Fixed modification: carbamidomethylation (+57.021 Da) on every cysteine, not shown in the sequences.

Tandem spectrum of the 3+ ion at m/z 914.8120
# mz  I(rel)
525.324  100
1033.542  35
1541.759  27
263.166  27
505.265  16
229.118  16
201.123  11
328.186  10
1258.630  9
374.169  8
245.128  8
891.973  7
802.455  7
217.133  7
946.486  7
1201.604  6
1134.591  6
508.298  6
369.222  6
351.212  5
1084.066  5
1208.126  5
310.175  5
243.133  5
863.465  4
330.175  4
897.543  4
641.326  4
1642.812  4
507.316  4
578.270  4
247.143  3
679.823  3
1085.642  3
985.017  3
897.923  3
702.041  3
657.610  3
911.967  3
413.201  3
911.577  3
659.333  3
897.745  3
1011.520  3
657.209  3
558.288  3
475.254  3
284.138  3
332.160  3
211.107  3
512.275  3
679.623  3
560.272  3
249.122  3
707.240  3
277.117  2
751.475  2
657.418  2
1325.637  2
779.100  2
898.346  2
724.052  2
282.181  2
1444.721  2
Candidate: EVVFTTPWGPSAPLTLFTTGDPPRR (confidence 90%)
Modifications: none; Elemental formula: C127H192N32O36; Calculated monoisotopic mass: 2741.4177 Da; Bonds covered: 9 of 24; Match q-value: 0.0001; Precursor neutral mass: 2741.414 Da; Residues whose order the peaks leave open: E1-V2, P10-D21, P22-R25
Explained peaks: 525.324 y4 | 263.166 y4(2+) | 863.465 y16(2+) | 891.973 y17(2+) | 985.017 y18(2+) | 1033.542 y19(2+) | 1084.066 y20(2+) | 1134.591 y21(2+) | 1208.126 y22(2+) | 229.118 b2 | 328.186 b3 | 475.254 b4 | 507.316 y4-H2O | 508.298 y4-NH3 | 211.107 b2-H2O | 310.175 b3-H2O | 558.288 b5-H2O | 659.333 b6-H2O | 201.123 a2 | 247.143 int VF | 249.122 int FT | 282.181 int APL | 284.138 int PW | 351.212 int PPR

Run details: Sample origin: Moorella thermoacetica ATCC 39073. For digestion, trypsin was used. Data were collected with HCD fragmentation on Exactive Plus.